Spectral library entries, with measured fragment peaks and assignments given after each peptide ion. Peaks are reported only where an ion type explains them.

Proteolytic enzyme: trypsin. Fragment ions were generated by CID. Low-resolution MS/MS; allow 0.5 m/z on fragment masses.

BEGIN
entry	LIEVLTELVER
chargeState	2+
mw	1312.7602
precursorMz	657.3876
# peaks
{227.13, 17} b2
{304.10, 29} y2
{403.16, 25} y3
{455.19, 23} b4
{516.26, 22} y4
{568.29, 39} b5
{569.26, 16} b5 M+1
{645.26, 57} y5
{646.40, 29} y5 M+1
{648.36, 100} p-18(2+)
{746.28, 68} y6
{747.31, 20} y6 M+1
{798.49, 18} b7
{859.34, 33} y7
{911.52, 19} b8
{958.43, 18} y8
{1087.43, 31} y9
{1088.44, 22} y9 M+1
END
Confidence: 99%

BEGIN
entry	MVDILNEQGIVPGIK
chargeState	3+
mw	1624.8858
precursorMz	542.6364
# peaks
{406.30, 32} y8(2+)
{408.31, 30} b7(2+)
{414.17, 42} y4
{459.07, 29} b4
{470.88, 35} y9(2+)
{472.19, 46} b8(2+)
{500.76, 54} b9(2+)
{513.22, 83} y5
{514.15, 35} y5 M+1
{557.42, 43} b10(2+)
{572.14, 40} b5
{573.12, 17} b5 M+1
{584.50, 22} y11(2+)
{626.25, 30} y6
{683.29, 100} y7
{684.28, 58} y7 M+1
{686.23, 38} b6
{698.39, 28} y13(2+)
{815.34, 18} b7
END
Confidence: 99%

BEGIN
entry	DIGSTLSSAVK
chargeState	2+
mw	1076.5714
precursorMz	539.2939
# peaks
{201.11, 59} a2
{229.13, 34} b2
{286.12, 9} b3
{373.07, 12} b4
{374.08, 4} b4 M+1
{404.17, 10} y4
{456.18, 6} b5-18
{491.21, 25} y5
{492.26, 7} y5 M+1
{530.36, 70} p-18(2+)
{587.23, 10} b6
{604.23, 14} y6
{605.30, 6} y6 M+1
{674.36, 6} b7
{705.28, 15} y7
{706.29, 5} y7 M+1
{831.35, 6} y9-18
{849.35, 100} y9
{850.33, 57} y9 M+1
{931.39, 12} b10
{932.27, 4} b10 M+1
END
Confidence: 99%

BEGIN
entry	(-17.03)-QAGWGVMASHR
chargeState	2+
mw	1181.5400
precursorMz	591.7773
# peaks
{295.19, 6} y2-17
{312.19, 11} y2
{379.49, 14} y7(2+)
{381.14, 6} y3-18
{398.18, 43} a4
{399.19, 49} y3
{400.15, 11} y3 M+1
{426.15, 31} b4
{427.15, 11} b4 M+1
{452.09, 6} y4-18
{470.26, 46} y4
{471.21, 14} y4 M+1
{483.10, 77} b5
{484.12, 18} b5 M+1
{500.88, 22} y9(2+)
{554.17, 25} a6
{582.35, 56} b6
{601.21, 100} y5
{602.15, 35} y5 M+1
{700.23, 22} y6
{701.27, 10} y6 M+1
{713.15, 16} b7
{757.24, 58} y7
{758.29, 27} y7 M+1
{1008.33, 7} b10
END
Confidence: 99%